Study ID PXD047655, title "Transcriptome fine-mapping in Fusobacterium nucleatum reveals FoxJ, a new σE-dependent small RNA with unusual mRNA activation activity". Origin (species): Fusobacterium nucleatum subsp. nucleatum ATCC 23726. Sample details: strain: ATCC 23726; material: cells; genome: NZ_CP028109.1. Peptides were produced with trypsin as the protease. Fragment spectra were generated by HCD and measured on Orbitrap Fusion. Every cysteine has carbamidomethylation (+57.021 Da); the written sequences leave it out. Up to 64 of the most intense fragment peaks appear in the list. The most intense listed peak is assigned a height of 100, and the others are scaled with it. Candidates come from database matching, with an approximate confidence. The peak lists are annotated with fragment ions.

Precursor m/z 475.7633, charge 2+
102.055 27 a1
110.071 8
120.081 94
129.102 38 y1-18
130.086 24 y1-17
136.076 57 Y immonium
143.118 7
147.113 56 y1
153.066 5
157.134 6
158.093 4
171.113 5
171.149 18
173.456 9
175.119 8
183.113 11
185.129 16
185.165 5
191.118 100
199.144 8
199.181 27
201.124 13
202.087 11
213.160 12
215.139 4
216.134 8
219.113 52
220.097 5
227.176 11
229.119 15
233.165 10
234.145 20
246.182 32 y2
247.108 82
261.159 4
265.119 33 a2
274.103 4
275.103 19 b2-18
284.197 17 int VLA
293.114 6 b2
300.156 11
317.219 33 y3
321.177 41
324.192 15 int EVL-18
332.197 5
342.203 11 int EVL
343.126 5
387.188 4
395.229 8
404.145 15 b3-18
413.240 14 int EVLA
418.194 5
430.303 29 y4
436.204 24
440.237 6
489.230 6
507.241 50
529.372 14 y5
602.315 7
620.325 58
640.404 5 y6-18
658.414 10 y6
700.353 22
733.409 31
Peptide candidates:
#1 EYEVLAVK [very high, 99%]
PTMs: none
Error: -0.0 ppm
Share of listed intensity explained: 35%
Bonds covered: 6 of 7
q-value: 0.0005
Protein match: RNA helicase (HMPREF0397_1226, D5RDE1)
Location: 205-212
Observed mass: 949.512 Da
Residues whose order the peaks leave open: E1-Y2
Further peaks fit a co-eluting peptide: AFILADSSK [z=2] - 219.11 [b2]; 234.15 [y2]; 321.18 [y3]; 332.20 [b3]; 436.20 [y4]; 507.24 [y5]; 620.33 [y6]; 733.41 [y7]